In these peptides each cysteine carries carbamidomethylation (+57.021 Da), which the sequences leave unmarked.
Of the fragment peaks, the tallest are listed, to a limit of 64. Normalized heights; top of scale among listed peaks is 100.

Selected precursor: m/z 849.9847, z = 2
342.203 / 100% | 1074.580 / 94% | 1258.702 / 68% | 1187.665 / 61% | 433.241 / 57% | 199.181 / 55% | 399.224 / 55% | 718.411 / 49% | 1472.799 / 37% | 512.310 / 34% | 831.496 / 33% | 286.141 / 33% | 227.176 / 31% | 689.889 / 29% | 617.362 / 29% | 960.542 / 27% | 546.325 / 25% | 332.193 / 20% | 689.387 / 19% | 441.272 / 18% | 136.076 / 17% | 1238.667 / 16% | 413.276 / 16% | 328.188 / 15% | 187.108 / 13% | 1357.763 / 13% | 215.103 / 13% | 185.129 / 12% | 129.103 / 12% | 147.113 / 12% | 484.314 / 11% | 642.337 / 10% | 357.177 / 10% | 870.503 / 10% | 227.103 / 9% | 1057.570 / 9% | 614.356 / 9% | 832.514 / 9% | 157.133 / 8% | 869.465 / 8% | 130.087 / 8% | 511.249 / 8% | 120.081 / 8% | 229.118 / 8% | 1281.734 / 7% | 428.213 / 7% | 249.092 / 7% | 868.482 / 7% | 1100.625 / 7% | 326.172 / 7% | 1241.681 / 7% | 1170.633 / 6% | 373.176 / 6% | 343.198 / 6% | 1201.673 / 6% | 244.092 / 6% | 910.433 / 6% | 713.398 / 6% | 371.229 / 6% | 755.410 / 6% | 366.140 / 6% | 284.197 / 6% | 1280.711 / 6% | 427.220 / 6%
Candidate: IIDVAINEITAITGQK
ID confidence: confident, 99%
PTMs: none
Molecular formula: C75H131N19O25
Mass error: -0.9 ppm
Organism: Segatella baroniae
Neutral mass: 1697.955 Da
Annotated peaks:
mz,ion
147.113,y1
332.193,y3
433.241,y4
546.325,y5
617.362,y6
718.411,y7
831.496,y8
960.542,y9
1074.580,y10
1187.665,y11
1258.702,y12
1357.763,y13
1472.799,y14
227.176,b2
342.203,b3
441.272,b4
512.310,b5
868.482,b8
129.103,y1-H2O
130.087,y1-NH3
1170.633,y11-NH3
1241.681,y12-NH3
199.181,a2
413.276,a4
484.314,a5
157.133,internal AI-CO
185.129,internal AI
187.108,internal DV-CO
215.103,internal DV
229.118,internal ID
244.092,internal NE
284.197,internal VAI
286.141,internal DVA
328.188,internal IDV
343.198,internal AITG
357.177,internal INE
399.224,internal IDVA
428.213,internal AINE

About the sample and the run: Sample source (organism): Segatella baroniae B14. Sample details: strain: B14; material: cells; medium: M2-B. Peptides were generated by digestion with trypsin. MS/MS on Q Exactive HF, fragmentation by HCD.